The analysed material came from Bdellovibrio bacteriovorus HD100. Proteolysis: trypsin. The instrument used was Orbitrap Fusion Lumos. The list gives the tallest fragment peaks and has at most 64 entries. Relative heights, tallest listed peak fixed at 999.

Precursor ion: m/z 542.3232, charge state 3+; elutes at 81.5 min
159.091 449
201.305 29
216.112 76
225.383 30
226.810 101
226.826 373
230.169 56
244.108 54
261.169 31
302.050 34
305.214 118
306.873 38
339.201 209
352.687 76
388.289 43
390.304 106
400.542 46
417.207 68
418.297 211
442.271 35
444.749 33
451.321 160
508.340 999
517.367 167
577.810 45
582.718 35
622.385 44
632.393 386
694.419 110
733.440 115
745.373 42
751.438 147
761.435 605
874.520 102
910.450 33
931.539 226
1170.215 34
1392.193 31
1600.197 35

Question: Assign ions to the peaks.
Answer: 451.321 is y(1), 508.340 is y(2), 694.419 is y(3), 751.438 is y(4), 418.297 is b(1), 517.367 is b(2), 632.393 is b(3), 761.435 is b(4), 874.520 is b(5), 931.539 is b(6), 339.201 is y(3)-NH3++, 390.304 is a(1), 733.440 is a(4), 216.112 is internal GW-CO, 244.108 is internal GW, 159.091 is immonium W, 305.214 is intact tag

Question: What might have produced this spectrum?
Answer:
1. (+304.21)-IVDELGWGK(+304.21) (99%)

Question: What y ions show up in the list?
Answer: y1, y2, y3 and y4.

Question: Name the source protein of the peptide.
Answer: Putative hydrolase (Bd3462, Q6MHS7), residues 76 to 84.